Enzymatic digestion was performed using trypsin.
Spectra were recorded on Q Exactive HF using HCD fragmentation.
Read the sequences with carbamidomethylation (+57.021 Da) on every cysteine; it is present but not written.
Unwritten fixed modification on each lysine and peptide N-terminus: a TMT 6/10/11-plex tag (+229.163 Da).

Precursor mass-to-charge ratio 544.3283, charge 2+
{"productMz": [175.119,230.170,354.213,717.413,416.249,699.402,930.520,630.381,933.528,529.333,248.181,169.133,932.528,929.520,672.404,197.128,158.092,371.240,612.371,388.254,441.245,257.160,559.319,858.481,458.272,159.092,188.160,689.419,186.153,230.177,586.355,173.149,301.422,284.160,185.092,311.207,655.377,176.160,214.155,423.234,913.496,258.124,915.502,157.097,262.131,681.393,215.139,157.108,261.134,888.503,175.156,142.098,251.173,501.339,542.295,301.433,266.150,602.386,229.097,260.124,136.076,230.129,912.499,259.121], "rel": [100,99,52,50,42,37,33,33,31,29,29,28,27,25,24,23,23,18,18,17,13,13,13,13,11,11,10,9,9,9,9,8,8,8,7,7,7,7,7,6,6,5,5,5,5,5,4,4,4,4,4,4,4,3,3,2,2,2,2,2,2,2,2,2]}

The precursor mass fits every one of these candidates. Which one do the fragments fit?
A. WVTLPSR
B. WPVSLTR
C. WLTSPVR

C fits best. The counts of b and y ions that match are 3 for A, 5 for B and 9 for C.

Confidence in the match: 0.99
Assigned peaks: y1 = 175.119, whole tag = 230.170, y3-NH3 = 354.213, b4 = 717.413, b1 = 416.249, b4-H2O = 699.402, b3 = 630.381, b2 = 529.333, internal PV-CO = 169.133, y6 = 672.404, internal PV = 197.128, y1-NH3 = 158.092, y3 = 371.240, b3-H2O = 612.371, a1 = 388.254, y4-NH3 = 441.245, y2-NH3 = 257.160, y5 = 559.319, y4 = 458.272, Imm-W = 159.092, a4 = 689.419, internal SPV = 284.160, internal SP = 185.092, y6-NH3 = 655.377, internal SP-CO = 157.097, internal LT = 215.139, y1-H2O = 157.108, a2 = 501.339, y5-NH3 = 542.295, internal SPV-H2O = 266.150, a3 = 602.386